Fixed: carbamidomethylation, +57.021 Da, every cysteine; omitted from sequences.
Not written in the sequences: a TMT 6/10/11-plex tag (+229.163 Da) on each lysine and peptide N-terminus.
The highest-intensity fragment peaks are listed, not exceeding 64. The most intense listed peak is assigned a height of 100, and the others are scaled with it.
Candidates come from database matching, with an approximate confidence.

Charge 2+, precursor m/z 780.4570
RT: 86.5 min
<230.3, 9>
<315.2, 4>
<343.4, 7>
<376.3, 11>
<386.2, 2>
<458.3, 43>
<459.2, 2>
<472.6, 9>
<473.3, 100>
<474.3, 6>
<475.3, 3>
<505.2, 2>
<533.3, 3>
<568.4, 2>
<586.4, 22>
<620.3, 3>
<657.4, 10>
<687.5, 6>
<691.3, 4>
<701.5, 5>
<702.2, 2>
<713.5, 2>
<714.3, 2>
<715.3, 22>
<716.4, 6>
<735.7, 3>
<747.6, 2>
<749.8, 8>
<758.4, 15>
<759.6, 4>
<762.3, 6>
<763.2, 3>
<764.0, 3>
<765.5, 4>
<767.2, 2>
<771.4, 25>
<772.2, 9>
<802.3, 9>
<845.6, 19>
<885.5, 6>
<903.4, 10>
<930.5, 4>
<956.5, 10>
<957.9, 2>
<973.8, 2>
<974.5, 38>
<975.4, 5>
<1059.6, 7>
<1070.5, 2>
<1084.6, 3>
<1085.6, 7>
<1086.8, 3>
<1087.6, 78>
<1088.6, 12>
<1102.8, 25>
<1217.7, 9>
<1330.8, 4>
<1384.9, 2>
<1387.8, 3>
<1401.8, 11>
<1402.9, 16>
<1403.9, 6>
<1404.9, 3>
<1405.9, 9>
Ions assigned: 376.3 -> y1 | 473.3 -> y2 | 657.4 -> y4 | 758.4 -> y5 | 845.6 -> y6 | 1102.8 -> y8 | 1217.7 -> y9 | 343.4 -> b1 | 458.3 -> b2 | 715.3 -> b4 | 802.3 -> b5 | 903.4 -> b6 | 1087.6 -> b8 | 1084.6 -> y8-H2O | 1085.6 -> y8-NH3 | 885.5 -> b6-H2O | 1070.5 -> b8-NH3 | 315.2 -> a1 | 687.5 -> a4 | 1059.6 -> a8 | 586.4 -> b3 or y3 | 956.5 -> b7-H2O or y7-H2O | 974.5 -> y7 or b7 | 771.4 -> precursor-H2O 2+ | 459.2 -> b2 isotope | 474.3 -> y2 isotope | 716.4 -> b4 isotope | 1088.6 -> b8 isotope
Putative IDs: {"LDQESTALPK": "99%"}
Mods: only the fixed ones; Formula: C63[13C]8H120N14[15N]2O22; Mass error: +1.4 ppm; From protein: Serine/threonine-protein kinase sepA (PAPYR_5555, A0ABQ8UH66); Species: Paratrimastix pyriformis; Observed mass: 1558.899 Da; Order not fixed by the main ion series: Q3-E4, A7-L8

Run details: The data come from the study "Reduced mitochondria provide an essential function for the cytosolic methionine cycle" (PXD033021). organism=Paratrimastix pyriformis. Conditions of this sample: material: cells; tmt channels: differential centrifugation subcellular fractions (LOPIT). The protease used was trypsin. Fragment spectra were generated by CID and measured on Orbitrap Fusion. Fragment m/z values are accurate only to about 0.5.